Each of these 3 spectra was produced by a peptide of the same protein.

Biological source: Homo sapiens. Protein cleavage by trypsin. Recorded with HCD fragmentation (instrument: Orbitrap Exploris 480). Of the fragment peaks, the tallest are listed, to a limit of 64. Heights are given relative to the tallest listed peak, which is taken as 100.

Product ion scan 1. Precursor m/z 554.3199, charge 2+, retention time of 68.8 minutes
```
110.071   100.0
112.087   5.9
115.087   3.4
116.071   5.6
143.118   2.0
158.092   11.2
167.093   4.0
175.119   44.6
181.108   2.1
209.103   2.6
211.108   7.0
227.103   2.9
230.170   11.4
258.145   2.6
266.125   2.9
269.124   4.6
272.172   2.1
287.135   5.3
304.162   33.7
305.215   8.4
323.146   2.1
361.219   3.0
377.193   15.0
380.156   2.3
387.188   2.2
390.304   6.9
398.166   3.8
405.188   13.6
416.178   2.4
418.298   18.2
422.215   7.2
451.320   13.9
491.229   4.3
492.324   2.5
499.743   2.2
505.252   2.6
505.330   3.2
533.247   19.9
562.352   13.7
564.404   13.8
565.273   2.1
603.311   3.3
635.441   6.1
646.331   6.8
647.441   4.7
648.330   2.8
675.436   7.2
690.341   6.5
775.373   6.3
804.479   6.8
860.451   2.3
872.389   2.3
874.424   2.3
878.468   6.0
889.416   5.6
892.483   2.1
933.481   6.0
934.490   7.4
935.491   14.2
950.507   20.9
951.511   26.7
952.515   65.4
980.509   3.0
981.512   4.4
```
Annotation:
m/z 175.119: y1 +R
m/z 304.162: y2 +E
m/z 603.311: y5 +GIE
m/z 690.341: y6 +S
m/z 418.298: b1 +[TMTpro]-L
m/z 505.330: b2 +S
m/z 562.352: b3 +G
m/z 675.436: b4 +I
m/z 804.479: b5 +E
m/z 158.092: y1-NH3
m/z 287.135: y2-NH3
m/z 416.178: y3-NH3
m/z 390.304: a1
m/z 647.441: a4
m/z 258.145: SGI internal
m/z 387.188: SGIE internal
m/z 112.087: R-NH3 immonium
m/z 305.215: intact tag
Candidate sequences:
#1 [TMTpro]-LSGIEER	confident

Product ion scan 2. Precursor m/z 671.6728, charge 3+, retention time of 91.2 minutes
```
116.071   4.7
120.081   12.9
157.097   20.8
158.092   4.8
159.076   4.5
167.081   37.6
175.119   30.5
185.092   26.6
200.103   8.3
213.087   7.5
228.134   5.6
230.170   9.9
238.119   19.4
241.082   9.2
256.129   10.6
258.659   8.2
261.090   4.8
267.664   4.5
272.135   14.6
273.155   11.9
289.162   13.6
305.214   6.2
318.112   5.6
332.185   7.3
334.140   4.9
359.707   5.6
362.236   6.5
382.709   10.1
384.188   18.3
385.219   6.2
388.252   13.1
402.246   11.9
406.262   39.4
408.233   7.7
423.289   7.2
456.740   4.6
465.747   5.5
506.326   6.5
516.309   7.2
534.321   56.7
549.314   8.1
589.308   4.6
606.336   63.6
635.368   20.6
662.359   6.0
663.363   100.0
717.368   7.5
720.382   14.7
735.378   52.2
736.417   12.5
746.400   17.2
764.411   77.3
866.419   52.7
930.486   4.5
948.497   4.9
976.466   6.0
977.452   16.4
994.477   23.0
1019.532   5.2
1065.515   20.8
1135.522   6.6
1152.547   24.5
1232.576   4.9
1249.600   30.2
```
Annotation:
m/z 175.119: y1 +R
m/z 289.162: y2 +N
m/z 402.246: y3 +L
m/z 549.314: y4 +F
m/z 606.336: y5 +G
m/z 735.378: y6 +E
m/z 866.419: y7 +M
m/z 994.477: y8 +Q
m/z 1065.515: y9 +A
m/z 1152.547: y10 +S
m/z 1249.600: y11 +P
m/z 406.262: b1 +[TMTpro]-T
m/z 534.321: b2 +Q
m/z 663.363: b3 +E
m/z 764.411: b4 +T
m/z 948.497: b6 +PS
m/z 1019.532: b7 +A
m/z 158.092: y1-NH3
m/z 272.135: y2-NH3
m/z 385.219: y3-NH3
m/z 589.308: y5-NH3
m/z 717.368: y6-H2O
m/z 976.466: y8-H2O
m/z 977.452: y8-NH3
m/z 1135.522: y10-NH3
m/z 1232.576: y11-NH3
m/z 516.309: b2-H2O
m/z 746.400: b4-H2O
m/z 930.486: b6-H2O
m/z 506.326: a2
m/z 635.368: a3
m/z 736.417: a4
m/z 157.097: PS-CO internal
m/z 159.076: SA internal
m/z 167.081: PS-H2O internal
m/z 185.092: PS internal
m/z 200.103: AQ internal
m/z 228.134: LN internal
m/z 238.119: PSA-H2O internal
m/z 256.129: PSA internal
m/z 261.090: ME internal
m/z 318.112: MEG internal
m/z 334.140: EGF internal
m/z 384.188: PSAQ internal
m/z 120.081: F immonium
m/z 305.214: intact tag
Candidate sequences:
#1 [TMTpro]-TQETPSAQMEGFLNR	confident

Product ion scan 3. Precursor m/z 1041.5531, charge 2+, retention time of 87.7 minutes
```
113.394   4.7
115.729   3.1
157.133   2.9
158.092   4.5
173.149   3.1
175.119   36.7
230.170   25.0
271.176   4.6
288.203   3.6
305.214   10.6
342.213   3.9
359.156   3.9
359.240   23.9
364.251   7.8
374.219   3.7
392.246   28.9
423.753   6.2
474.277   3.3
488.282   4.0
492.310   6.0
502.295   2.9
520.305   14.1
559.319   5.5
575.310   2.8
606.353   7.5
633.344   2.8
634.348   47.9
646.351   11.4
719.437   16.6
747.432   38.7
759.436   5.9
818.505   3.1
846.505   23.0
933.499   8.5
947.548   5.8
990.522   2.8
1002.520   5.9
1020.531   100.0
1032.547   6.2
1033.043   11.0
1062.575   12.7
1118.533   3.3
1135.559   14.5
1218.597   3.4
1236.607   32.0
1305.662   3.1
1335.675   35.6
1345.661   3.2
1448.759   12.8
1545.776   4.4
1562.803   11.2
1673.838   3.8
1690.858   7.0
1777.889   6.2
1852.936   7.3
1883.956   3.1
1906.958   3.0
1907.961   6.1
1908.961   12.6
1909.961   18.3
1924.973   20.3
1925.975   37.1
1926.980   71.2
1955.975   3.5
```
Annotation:
m/z 175.119: y1 +R
m/z 288.203: y2 +I
m/z 359.240: y3 +A
m/z 488.282: y4 +E
m/z 559.319: y5 +A
m/z 646.351: y6 +S
m/z 759.436: y7 +L
m/z 933.499: y9 +SS
m/z 1020.531: y10 +S
m/z 1135.559: y11 +D
m/z 1236.607: y12 +T
m/z 1335.675: y13 +V
m/z 1448.759: y14 +I
m/z 1562.803: y15 +N
m/z 1690.858: y16 +Q
m/z 392.246: b1 +[TMTpro]-S
m/z 520.305: b2 +Q
m/z 634.348: b3 +N
m/z 747.432: b4 +I
m/z 846.505: b5 +V
m/z 947.548: b6 +T
m/z 1062.575: b7 +D
m/z 158.092: y1-NH3
m/z 271.176: y2-NH3
m/z 342.213: y3-NH3
m/z 1002.520: y10-H2O
m/z 1118.533: y11-NH3
m/z 1218.597: y12-H2O
m/z 1545.776: y15-NH3
m/z 1673.838: y16-NH3
m/z 502.295: b2-H2O
m/z 1305.662: b10-H2O
m/z 1777.889: b15-NH3
m/z 364.251: a1
m/z 492.310: a2
m/z 606.353: a3
m/z 719.437: a4
m/z 818.505: a5
m/z 1032.547: precursor-H2O++
m/z 1033.043: precursor-NH3++
m/z 359.156: SAEA internal
m/z 305.214: intact tag
Candidate sequences:
#1 [TMTpro]-SQNIVTDSSSLSAEAIR	confident

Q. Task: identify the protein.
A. Spectrin beta chain, non-erythrocytic 1 (SPTBN1, Q01082).